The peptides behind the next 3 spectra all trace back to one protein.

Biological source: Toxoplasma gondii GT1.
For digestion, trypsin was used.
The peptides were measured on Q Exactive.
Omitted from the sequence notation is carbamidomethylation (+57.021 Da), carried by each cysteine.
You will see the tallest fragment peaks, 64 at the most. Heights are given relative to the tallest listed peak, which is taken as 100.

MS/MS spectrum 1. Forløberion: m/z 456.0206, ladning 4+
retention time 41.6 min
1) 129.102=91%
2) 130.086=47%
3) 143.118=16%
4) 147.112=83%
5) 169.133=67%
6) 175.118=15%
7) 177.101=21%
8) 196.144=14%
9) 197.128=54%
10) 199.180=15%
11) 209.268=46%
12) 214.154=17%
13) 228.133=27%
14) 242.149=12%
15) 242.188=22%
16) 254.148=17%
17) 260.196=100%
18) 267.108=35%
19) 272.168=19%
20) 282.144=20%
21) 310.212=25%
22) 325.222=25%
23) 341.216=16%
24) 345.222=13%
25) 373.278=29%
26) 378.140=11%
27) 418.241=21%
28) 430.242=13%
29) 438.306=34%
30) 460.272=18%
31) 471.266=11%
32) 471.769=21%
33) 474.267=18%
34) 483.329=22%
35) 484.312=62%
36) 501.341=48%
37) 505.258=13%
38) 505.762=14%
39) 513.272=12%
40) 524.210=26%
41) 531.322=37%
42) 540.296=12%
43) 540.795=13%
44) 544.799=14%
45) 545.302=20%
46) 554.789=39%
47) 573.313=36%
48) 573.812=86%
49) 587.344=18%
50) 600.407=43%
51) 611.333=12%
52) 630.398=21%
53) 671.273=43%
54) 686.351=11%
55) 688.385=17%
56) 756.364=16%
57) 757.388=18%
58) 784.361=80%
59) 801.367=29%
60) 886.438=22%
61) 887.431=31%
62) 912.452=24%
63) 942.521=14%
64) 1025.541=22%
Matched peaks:
260.196: y2
129.102: y1-H2O
147.112: y1
784.361: b6
484.312: y4-NH3
501.341: y4
130.086: y1-NH3
671.273: b5
600.407: y5
554.789: b9^2
267.108: b2
438.306: internal LKPV
373.278: y3
524.210: b4
310.212: internal PVL
325.222: internal KPV
912.452: b7
483.329: y4-H2O
756.364: a6
341.216: internal LVQ
505.762: b8^2 iso1
505.258: b8^2
611.333: b10^2
378.140: b3-H2O
Interpretation: HEEQFLKPVLVQILK [near certain]

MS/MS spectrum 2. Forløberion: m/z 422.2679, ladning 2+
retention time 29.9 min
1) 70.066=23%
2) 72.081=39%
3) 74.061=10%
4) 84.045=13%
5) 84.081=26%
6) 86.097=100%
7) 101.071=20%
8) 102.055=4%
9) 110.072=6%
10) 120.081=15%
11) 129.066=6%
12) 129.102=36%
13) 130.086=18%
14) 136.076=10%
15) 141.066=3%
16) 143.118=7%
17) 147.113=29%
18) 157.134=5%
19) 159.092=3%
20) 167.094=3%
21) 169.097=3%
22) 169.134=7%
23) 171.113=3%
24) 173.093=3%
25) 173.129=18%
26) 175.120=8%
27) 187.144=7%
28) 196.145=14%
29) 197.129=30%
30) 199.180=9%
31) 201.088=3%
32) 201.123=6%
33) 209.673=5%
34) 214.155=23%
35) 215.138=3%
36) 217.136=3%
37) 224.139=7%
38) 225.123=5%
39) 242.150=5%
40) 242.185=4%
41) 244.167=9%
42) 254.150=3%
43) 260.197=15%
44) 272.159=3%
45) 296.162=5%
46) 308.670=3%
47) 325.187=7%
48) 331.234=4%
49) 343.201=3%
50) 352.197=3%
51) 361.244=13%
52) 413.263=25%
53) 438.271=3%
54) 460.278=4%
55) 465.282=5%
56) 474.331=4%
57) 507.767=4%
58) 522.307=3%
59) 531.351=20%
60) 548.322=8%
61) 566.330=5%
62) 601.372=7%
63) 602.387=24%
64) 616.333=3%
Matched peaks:
86.097: immonium L/I
129.102: y1-H2O
197.129: internal LT-H2O
147.113: y1
84.081: immonium K-NH3
413.263: precursor-H2O^2
602.387: y6
214.155: a2
101.071: a1
531.351: y5
130.086: y1-NH3
260.197: y2
84.045: immonium Q-NH3
361.244: y3
74.061: immonium T
143.118: internal GL-CO
224.139: b2-H2O
187.144: internal LT-CO
129.066: internal AG
296.162: b3-NH3
465.282: b5-H2O
242.150: b2
225.123: b2-NH3
566.330: b6-H2O
474.331: y4
242.185: y2-H2O
272.159: internal GLT
254.150: internal GLT-H2O
215.138: internal LT
171.113: internal GL
352.197: b4-H2O
Interpretation: QLAGLTLK [near certain]

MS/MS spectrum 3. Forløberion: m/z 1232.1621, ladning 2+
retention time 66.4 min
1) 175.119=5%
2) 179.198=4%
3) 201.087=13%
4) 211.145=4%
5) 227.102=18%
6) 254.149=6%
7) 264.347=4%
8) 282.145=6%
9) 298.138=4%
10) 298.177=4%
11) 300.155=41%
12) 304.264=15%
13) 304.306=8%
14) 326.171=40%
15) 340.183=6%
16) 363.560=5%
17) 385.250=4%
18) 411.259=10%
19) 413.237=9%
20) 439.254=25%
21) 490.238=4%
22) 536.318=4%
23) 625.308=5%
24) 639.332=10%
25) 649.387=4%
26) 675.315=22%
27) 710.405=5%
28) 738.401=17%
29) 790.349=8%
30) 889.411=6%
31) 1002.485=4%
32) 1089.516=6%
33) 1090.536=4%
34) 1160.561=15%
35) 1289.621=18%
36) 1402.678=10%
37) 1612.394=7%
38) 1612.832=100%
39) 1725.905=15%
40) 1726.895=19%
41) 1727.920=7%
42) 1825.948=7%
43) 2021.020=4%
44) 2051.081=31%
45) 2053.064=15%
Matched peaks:
1612.832: y14
300.155: b3
326.171: internal PEV
2051.081: y18
439.254: internal VLPE
675.315: y5
1726.895: y15 iso1
1289.621: y11
227.102: internal PE
738.401: b7
1725.905: y15
1160.561: y10
201.087: b2
1402.678: y12
639.332: b6
413.237: b4
790.349: y6
1089.516: y9
282.145: b3-H2O
889.411: y7
340.183: internal LPE
175.119: y1
710.405: a7
649.387: internal PEVLPL
1002.485: y8
211.145: internal LP
490.238: y3
Interpretation: EAVLPEVLPLIEASLVDANWER [near certain]

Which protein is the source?
HEAT repeat-containing protein (TGGT1_216590, S7UM02).

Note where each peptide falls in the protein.
QLAGLTLK (93-100), EAVLPEVLPLIEASLVDANWER (488-509), HEEQFLKPVLVQILK (568-582).

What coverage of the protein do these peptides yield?
Coverage by residue: 45 of 1010 (4%).